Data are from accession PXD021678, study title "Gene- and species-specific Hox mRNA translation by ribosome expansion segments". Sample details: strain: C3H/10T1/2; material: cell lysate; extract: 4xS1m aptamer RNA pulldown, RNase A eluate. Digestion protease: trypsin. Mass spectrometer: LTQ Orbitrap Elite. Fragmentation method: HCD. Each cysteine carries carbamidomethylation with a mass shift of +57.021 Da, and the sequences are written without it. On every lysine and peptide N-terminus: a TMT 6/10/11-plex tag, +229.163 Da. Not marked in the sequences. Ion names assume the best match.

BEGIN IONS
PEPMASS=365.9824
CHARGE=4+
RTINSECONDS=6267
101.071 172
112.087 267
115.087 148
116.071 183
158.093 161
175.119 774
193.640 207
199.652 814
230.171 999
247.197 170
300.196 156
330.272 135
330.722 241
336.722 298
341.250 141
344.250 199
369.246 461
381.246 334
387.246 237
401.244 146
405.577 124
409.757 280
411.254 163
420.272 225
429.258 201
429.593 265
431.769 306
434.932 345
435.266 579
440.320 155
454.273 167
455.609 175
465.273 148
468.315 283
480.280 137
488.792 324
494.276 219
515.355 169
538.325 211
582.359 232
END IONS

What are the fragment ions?
whole tag 230.171 | y1 175.119 | y4++ 381.246 | y6++ 488.792 | y5++ 431.769 | b2-NH3 468.315 | imm(R-NH3) 112.087 | y3++ 330.722 | b3-NH3 582.359 | y7++ 538.325 | b1++ 193.640 | imm(Q) 101.071 | y2-NH3 515.355 | y1-NH3 158.093 | b3++ 300.196 | b6++ 465.273 | b5++ 401.244 | y6-NH3++ 480.280

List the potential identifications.
RVNTTQKR (very strong)

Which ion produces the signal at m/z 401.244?
The identity of the m/z 401.244 peak is b5++: the first 5 residues (RVNTT), charge 2+.